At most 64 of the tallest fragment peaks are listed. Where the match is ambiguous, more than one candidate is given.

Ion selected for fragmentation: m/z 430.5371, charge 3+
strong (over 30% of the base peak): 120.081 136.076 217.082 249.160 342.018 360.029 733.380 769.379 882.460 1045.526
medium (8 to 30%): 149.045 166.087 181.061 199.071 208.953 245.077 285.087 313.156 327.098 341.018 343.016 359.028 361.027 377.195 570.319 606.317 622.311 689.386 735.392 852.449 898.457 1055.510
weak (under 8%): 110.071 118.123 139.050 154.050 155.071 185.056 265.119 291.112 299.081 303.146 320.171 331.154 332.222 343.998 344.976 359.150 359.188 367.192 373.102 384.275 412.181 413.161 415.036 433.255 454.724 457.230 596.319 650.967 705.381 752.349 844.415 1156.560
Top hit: DEYIYRHFF (99%)
Modifications: none; Molecular formula: C63H80N14O16; Calculated monoisotopic mass: 1288.5877 Da; Error: +1.4 ppm; Matched intensity: 45%; Bonds covered: 6 of 8; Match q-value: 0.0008; Precursor neutral mass: 1288.589 Da
Assigned peaks:
110.071	Imm-H
120.081	Imm-F
136.076	Imm-Y
166.087	y1
217.082	a2
245.077	b2
313.156	y2
320.171	internal YR
412.181	b6-NH3++
433.255	internal IYR
457.230	internal YRH
570.319	internal IYRH
596.319	internal YIYR
606.317	y4
752.349	y5-NH3
769.379	y5
882.460	y6
1045.526	y7
1156.560	y8-H2O

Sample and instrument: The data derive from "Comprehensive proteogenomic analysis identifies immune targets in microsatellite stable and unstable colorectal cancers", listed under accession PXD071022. The sample originates from Homo sapiens. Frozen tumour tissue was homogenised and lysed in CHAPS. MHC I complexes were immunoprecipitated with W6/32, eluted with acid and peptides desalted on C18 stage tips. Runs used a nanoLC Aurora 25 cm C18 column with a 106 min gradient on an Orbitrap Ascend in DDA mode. Conditions of this sample: material: primary tumor tissue (rectum); clinical group: rectum adenocarcinoma; extract: HLA class I peptides (W6/32 immunoprecipitation). Sample preparation did not include digestion with a protease. Acquisition instrument: Orbitrap Ascend.